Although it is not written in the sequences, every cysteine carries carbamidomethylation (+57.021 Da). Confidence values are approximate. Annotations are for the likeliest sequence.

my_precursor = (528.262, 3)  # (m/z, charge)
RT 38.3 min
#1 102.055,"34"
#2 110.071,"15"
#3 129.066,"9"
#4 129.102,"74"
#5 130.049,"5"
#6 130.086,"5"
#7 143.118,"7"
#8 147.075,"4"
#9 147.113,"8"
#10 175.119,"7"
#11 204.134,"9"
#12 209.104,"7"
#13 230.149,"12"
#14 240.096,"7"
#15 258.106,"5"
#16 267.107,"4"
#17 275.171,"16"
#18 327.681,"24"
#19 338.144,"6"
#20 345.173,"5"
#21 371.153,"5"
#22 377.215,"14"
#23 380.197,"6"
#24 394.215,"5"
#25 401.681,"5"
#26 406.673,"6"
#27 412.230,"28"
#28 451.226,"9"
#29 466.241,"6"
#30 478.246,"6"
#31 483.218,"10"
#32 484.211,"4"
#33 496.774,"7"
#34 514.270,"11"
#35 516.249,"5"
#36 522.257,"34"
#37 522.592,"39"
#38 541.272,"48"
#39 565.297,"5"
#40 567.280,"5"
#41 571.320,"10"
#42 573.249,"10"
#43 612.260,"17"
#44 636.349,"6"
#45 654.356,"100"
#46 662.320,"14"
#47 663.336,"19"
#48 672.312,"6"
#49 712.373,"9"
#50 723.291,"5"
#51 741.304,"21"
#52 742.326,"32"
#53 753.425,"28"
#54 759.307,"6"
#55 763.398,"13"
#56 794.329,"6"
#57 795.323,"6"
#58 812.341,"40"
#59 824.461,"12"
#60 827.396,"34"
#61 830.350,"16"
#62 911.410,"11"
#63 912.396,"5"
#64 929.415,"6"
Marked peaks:
ion	m/z
y1+	147.11
y2+	204.13
y3+	275.17
y4+	412.23
y5+	541.27
y6+	654.36
y6++	327.68
y7+	753.43
y7++	377.22
y8+	824.46
y12++	663.34
b2+	258.11
b6+	759.31
b7+	830.35
b8+	929.42
y1-H2O+	129.10
y1-NH3+	130.09
y6-H2O+	636.35
b2-H2O+	240.10
b4-H2O+	483.22
b5-H2O+	612.26
b6-H2O+	741.30
b6-H2O++	371.15
b7-H2O+	812.34
b7-H2O++	406.67
b8-H2O+	911.41
b8-NH3+	912.40
a1+	102.06
precursor-H2O+++	522.26
internal AG	129.07
internal HA	209.10
internal EH	267.11
internal EHA	338.14
internal LEHA	451.23
H immonium	110.07
precursor-H2O+++ 13C	522.59
Candidate sequences:
#1 EQKDEEAVLEHAGK - near certain, 99%
Intensity explained: 74%
Bond coverage: 9 of 13
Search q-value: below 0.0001
Stretches of unproven order: E1-Q2, K3-E6

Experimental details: Enzymatic digestion was performed using trypsin. MS instrument: Orbitrap Exploris 480 | fragmentation: HCD.